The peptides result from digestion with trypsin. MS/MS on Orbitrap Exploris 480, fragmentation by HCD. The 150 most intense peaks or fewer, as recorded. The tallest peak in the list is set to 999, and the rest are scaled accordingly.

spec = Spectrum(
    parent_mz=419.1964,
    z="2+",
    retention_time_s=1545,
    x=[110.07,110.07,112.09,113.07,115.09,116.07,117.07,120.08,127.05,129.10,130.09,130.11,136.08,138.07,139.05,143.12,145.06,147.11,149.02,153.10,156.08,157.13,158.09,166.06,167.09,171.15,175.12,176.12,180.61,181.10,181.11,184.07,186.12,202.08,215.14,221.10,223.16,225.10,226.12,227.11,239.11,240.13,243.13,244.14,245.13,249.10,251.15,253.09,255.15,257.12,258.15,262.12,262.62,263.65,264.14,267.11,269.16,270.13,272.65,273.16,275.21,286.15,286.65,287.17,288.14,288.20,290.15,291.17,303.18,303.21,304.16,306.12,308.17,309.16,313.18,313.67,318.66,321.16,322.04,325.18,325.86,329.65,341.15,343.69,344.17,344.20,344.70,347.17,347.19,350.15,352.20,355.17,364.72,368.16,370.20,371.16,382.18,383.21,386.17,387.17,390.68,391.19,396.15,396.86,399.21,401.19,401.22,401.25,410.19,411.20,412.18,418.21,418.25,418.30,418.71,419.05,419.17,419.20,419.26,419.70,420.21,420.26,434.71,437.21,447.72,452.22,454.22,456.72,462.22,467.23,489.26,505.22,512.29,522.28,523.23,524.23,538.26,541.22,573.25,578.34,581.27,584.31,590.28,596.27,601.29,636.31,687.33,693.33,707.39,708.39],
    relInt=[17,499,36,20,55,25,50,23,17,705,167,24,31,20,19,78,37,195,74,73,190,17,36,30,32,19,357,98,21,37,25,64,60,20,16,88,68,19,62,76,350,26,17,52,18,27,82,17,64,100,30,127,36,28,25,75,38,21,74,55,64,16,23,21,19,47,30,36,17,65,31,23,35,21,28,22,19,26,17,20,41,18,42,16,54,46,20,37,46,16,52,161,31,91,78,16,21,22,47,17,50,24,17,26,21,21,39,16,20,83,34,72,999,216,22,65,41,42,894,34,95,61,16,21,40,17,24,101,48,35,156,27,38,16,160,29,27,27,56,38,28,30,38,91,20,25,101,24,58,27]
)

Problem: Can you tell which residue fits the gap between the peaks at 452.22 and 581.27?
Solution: The peaks are 129.05 apart, matching glutamate (E) with residue mass 129.04.

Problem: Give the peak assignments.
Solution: 156.08 -> y1 +H, 257.12 -> y2 +T, 386.17 -> y3 +E, 523.23 -> y4 +H, 262.12 -> y4^2, 636.31 -> y5 +I, 693.33 -> y6 +G, 347.17 -> y6^2, 390.68 -> y7^2 +S, 145.06 -> b2 +GS, 202.08 -> b3 +G, 452.22 -> b5 +IH, 581.27 -> b6 +E, 138.07 -> y1-H2O, 239.11 -> y2-H2O, 368.16 -> y3-H2O, 505.22 -> y4-H2O, 127.05 -> b2-H2O, 184.07 -> b3-H2O, 117.07 -> a2, 410.19 -> parent-H2O^2, 240.13 -> internal SGI-H2O, 258.15 -> internal SGI, 308.17 -> internal GIH, 437.21 -> internal GIHE, 110.07 -> immonium H, 262.62 -> y4^2 13C, 387.17 -> y3 13C, 391.19 -> y7^2 13C, 524.23 -> y4 13C

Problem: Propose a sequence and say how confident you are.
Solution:
1) GSGIHETH	secure

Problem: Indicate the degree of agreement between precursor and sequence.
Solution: The m/z calculates to 419.1961, so the error is +0.7 ppm.

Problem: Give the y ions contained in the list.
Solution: y1, y2, y3, y4, y5, y6 and y7.